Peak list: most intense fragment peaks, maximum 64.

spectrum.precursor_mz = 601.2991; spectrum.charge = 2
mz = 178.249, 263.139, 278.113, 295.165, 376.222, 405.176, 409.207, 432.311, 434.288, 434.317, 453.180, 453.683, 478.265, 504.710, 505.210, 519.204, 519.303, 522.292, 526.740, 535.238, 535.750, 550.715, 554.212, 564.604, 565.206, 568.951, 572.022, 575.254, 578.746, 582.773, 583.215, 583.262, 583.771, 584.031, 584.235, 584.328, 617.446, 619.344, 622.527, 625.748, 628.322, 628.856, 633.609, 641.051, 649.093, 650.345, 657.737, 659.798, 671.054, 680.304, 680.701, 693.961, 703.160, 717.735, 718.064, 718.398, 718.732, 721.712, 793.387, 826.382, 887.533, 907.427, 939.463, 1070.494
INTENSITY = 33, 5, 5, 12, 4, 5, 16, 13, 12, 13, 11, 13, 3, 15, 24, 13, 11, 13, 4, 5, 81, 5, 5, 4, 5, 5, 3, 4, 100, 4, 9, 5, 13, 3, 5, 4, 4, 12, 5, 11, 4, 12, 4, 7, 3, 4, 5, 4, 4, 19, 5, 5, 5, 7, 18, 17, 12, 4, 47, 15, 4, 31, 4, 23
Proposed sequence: QEFFQLNYL
Conf.: near certain, 99%
Share of listed intensity explained: 22%
Bonds covered: 6 of 8
Taxon: Homo sapiens
Residues the ladder does not order: Q1-F3
Annotated peaks:
ion	m/z
y2 +YL	295.165
y3 +N	409.207
y4 +L	522.292
y5 +Q	650.345
b3 +QEF	405.176
b5 +FQ	680.304
b6 +L	793.387
b7 +N	907.427
b8 +Y	1070.494

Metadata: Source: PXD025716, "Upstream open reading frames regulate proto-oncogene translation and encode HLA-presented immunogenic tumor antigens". This sample is of Homo sapiens origin. Experimental condition: material: CD34-enriched hematopoietic progenitor cells from mobilized blood; clinical group: benign (no hematological malignancy); extract: HLA class I peptides (W6/32 immunoaffinity); method: nano-LC-MS/MS, Orbitrap Fusion Lumos, CID, positive. No protease digestion was performed before the peptides were measured. Dissociation method: CID.